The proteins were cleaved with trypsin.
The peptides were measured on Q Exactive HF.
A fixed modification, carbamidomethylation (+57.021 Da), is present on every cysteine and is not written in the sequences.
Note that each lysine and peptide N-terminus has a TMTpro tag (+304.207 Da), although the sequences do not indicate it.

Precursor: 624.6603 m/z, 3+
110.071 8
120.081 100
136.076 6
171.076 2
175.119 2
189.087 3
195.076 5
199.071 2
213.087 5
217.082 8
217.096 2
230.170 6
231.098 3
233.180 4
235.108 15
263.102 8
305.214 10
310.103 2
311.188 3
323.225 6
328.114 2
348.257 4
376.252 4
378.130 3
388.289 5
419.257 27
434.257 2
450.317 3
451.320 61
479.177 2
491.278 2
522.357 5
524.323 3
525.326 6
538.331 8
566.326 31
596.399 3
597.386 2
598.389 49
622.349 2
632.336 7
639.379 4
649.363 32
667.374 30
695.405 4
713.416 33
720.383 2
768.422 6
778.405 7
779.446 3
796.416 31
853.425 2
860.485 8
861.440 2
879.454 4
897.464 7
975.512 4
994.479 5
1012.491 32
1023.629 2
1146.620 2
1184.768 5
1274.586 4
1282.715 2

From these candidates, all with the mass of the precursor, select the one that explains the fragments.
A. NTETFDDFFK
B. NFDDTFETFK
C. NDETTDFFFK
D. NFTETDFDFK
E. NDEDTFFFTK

The answer is D. In terms of matched b and y ions, the counts are 8 for A, 5 for B, 4 for C, 12 for D and 2 for E.

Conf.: 99%
Peaks accounted for:
ion	m/z
imm(F)	120.081
int TD-CO	189.087
int TD-H2O	199.071
int TE-H2O	213.087
int TD	217.082
int TE	231.098
int DF-CO	235.108
int DF	263.102
intact tag	305.214
int DFD	378.130
b1	419.257
y1	451.320
int TDFD	479.177
a2	538.331
b2	566.326
y2	598.389
a3	639.379
b3-H2O	649.363
b3	667.374
y3-H2O	695.405
y3	713.416
a4	768.422
b4-H2O	778.405
b4	796.416
y4	860.485
b5-H2O	879.454
b5	897.464
y5	975.512
b6-H2O	994.479
b6	1012.491
b8	1274.586